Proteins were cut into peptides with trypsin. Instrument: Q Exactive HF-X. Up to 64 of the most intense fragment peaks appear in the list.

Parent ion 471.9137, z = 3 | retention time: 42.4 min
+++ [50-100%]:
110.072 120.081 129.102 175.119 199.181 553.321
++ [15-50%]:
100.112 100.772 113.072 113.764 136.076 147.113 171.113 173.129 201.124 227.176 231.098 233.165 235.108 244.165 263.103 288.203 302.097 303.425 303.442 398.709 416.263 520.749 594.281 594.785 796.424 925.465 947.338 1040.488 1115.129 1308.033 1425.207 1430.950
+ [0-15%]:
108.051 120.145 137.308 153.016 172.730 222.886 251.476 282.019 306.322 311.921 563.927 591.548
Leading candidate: ILFDEGWHQIR
Confidence: secure
Mods: none
Monoisotopic mass: 1412.7201 Da
Cleavages seen: 8 of 10
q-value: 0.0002
Precursor neutral mass: 1412.719 Da
Peaks accounted for: 110.072 = imm H | 120.081 = imm F | 175.119 = y_1 | 199.181 = a_2 | 227.176 = b_2 | 235.108 = int FD-CO | 263.103 = int FD | 288.203 = y_2 | 302.097 = int DEG | 398.709 = y_6^2 | 416.263 = y_3 | 520.749 = y_8^2 | 553.321 = y_4 | 594.281 = y_9^2 | 594.785 = y_9^2 isotope | 796.424 = y_6 | 925.465 = y_7 | 1040.488 = y_8